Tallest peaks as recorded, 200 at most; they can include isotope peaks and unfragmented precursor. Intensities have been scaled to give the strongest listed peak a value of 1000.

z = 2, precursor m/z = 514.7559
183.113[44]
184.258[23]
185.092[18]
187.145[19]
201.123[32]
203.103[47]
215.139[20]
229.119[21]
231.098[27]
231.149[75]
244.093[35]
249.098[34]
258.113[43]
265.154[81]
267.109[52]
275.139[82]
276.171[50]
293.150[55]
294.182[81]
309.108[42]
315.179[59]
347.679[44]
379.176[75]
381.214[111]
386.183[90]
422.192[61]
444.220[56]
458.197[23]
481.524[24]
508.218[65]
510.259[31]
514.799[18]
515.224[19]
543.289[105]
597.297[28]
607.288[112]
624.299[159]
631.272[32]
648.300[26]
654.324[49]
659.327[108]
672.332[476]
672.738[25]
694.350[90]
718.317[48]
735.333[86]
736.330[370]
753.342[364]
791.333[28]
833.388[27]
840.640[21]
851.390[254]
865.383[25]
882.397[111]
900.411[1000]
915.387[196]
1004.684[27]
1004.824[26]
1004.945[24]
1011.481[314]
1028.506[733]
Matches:
* KFENESFK - very strong
Elemental formula: C47H69N11O15; Calculated monoisotopic mass: 1027.4975 Da; Precursor mass error: -0.2 ppm; Intensity explained: 44%; Residues whose order the peaks leave open: none
Matched peaks: y2 294.182, y3 381.214, y4 510.259, y5 624.299, y6 753.342, y7 900.411, b2 276.171, b5 648.300, b6 735.333, b7 882.397, b5-NH3 631.272, precursor 1028.506, internal EN 244.093

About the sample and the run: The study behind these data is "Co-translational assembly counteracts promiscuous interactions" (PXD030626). The sample originates from Saccharomyces cerevisiae. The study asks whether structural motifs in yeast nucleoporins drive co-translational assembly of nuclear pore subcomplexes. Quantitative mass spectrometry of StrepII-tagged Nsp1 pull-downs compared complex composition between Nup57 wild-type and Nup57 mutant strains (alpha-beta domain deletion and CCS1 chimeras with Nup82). Strep-Tactin affinity pull-down eluates reduced (TCEP), alkylated (IAA), S-trap tryptic digestion, OASIS desalting; nano-LC C18 (50 cm) 90 min gradient, data-dependent HCD on Orbitrap Fusion Lumos. Conditions of this sample: material: affinity pull-down eluate. The peptides come from proteins digested with trypsin. Data were collected on Orbitrap Fusion Lumos. These are deconvoluted peaks, so an ion of higher charge, the precursor included, can appear at its 1+ m/z.